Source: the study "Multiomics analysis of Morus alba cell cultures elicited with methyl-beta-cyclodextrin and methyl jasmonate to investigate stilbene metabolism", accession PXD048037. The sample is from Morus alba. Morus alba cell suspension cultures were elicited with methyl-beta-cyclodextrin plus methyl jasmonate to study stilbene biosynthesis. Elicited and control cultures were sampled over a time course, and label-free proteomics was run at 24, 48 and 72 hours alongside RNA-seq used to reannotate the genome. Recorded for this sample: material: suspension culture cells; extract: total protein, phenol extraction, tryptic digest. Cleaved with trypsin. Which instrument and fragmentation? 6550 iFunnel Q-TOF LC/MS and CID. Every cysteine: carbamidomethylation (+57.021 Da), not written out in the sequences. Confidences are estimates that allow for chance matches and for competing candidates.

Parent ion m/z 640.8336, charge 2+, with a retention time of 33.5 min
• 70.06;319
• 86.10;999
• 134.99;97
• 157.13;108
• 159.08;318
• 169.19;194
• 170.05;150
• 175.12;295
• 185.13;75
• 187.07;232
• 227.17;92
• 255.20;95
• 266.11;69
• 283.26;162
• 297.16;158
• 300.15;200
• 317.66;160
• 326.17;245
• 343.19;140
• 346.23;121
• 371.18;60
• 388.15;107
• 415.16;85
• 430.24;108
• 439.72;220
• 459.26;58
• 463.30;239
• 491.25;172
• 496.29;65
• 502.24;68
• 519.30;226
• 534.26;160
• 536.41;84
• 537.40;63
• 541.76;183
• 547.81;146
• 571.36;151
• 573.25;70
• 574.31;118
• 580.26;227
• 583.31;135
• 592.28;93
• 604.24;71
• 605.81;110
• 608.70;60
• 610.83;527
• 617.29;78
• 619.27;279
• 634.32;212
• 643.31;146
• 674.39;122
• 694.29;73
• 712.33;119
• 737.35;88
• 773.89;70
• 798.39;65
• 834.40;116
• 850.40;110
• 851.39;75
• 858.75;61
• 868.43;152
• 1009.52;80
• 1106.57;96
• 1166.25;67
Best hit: DALLAYDSTRR [99%]
Chemical formula: C54H89N17O19; Monoisotopic mass: 1279.6521 Da; Mass error: +0.5 ppm; Explained intensity: 36%; Bond coverage: 7 of 10; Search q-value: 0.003; Neutral mass: 1279.653 Da; Residues whose order the peaks leave open: A5-Y6, S8-R10
Matched peaks:
immonium L/I	86.10
a2	159.08
y1	175.12
b2	187.07
y4	519.30
y5	634.32
b3	300.15
y5++	317.66
y7	868.43
y9++	547.81
y10++	583.31
y10-H2O++	574.31
y7-H2O	850.40
b10	1106.57
y5-NH3	617.29
y7-NH3	851.39